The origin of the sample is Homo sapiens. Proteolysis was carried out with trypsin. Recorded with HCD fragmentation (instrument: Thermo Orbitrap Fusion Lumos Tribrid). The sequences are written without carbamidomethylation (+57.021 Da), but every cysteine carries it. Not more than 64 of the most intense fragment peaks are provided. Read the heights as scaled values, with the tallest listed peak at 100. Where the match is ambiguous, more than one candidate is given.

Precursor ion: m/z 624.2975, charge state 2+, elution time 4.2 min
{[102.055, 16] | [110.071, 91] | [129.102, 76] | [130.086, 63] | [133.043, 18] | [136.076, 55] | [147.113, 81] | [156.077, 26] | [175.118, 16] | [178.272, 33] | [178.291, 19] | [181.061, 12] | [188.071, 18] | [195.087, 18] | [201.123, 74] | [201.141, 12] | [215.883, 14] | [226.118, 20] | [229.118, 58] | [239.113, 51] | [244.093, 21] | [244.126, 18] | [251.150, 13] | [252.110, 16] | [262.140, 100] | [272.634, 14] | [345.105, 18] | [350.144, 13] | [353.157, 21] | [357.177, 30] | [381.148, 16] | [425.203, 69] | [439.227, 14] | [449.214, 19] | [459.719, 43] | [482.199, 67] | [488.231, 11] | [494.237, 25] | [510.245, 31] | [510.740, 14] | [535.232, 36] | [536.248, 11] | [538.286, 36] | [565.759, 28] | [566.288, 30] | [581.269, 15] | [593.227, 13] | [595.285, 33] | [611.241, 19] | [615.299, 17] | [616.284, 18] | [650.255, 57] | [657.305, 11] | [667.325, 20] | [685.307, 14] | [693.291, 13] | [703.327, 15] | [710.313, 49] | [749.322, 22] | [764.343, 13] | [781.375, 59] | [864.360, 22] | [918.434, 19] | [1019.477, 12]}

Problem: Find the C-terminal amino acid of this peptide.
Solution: Residue: lysine (K).

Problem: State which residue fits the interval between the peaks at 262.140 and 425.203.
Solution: A gap of 163.063 fits tyrosine (Y), residue mass 163.063.

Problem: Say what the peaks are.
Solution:
y1	147.113
y2	262.140
y3	425.203
y4	538.286
y5	667.325
y6	781.375
y7	918.434
y7++	459.719
y8	1019.477
y8++	510.245
b2	229.118
b5	581.269
b6	710.313
y1-H2O	129.102
y1-NH3	130.086
y2-H2O	244.126
y6-NH3	764.343
y9-H2O++	565.759
b4-H2O	449.214
b6-NH3	693.291
a2	201.123
parent-H2O++	615.299
internal TH	239.113
internal NE	244.093
internal HN	252.110
internal THN	353.157
internal NEI	357.177
internal ETHN	482.199
internal HNEI	494.237
imm E	102.055
imm H	110.071
imm Y	136.076

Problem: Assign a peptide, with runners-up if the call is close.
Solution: VETHNEIYDK
Confidence: confident

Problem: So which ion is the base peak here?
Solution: The m/z 262.140 peak is y2, meaning the last 2 residues (DK), charge 1+.

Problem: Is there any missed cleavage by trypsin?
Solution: Missed cleavages: none.